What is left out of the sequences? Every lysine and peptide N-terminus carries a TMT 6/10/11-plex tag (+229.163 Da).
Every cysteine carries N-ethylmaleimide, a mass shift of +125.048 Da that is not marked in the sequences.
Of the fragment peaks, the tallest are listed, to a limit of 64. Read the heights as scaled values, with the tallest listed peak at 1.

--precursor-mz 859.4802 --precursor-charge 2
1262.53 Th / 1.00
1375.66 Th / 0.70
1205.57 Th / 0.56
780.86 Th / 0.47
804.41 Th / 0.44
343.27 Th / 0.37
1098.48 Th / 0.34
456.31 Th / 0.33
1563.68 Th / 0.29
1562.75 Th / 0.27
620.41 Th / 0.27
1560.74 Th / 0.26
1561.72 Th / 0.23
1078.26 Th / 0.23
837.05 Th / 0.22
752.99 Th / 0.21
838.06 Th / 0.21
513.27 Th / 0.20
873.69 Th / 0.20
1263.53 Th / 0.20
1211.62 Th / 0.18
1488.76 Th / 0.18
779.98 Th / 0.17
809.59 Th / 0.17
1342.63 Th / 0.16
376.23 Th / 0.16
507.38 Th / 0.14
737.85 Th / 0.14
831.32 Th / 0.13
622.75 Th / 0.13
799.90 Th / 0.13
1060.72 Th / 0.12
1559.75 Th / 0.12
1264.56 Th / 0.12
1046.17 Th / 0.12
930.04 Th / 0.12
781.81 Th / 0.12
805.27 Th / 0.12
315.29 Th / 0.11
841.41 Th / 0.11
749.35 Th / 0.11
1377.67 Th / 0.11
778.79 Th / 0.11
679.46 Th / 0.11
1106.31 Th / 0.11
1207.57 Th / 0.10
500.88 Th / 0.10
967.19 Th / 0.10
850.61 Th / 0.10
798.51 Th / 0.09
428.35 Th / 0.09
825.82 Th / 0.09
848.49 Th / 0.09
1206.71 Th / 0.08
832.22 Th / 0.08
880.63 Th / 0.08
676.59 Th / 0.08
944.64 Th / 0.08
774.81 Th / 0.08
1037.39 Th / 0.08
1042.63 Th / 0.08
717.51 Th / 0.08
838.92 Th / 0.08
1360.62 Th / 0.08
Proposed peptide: LLGPCMEIMK
Assignment confidence: 99%
Chemical formula: C71[13C]8H134N14[15N]2O19S3; Mass error: +4.4 ppm; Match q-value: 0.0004; From protein: cAMP-dependent protein kinase type II-beta regulatory subunit (Prkar2b, P31324); Position in protein: 382-391; Organism: Mus musculus; Precursor neutral mass: 1716.946 Da
Peak assignments: 376.23 = y_1; 507.38 = y_2; 620.41 = y_3; 749.35 = y_4; 1205.57 = y_7; 1262.53 = y_8; 1375.66 = y_9; 343.27 = b_1; 456.31 = b_2; 513.27 = b_3; 1098.48 = b_7; 1211.62 = b_8; 1342.63 = b_9; 315.29 = a_1; 428.35 = a_2; 850.61 = parent-H2O++; 1206.71 = y_7 13C; 1263.53 = y_8 13C

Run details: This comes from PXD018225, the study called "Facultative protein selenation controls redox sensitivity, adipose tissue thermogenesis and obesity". Sample from Mus musculus. The digestion used trypsin. Mass spectrometer: LTQ Orbitrap Velos. Fragmentation method: CID. Low-resolution MS/MS; allow 0.5 m/z on fragment masses.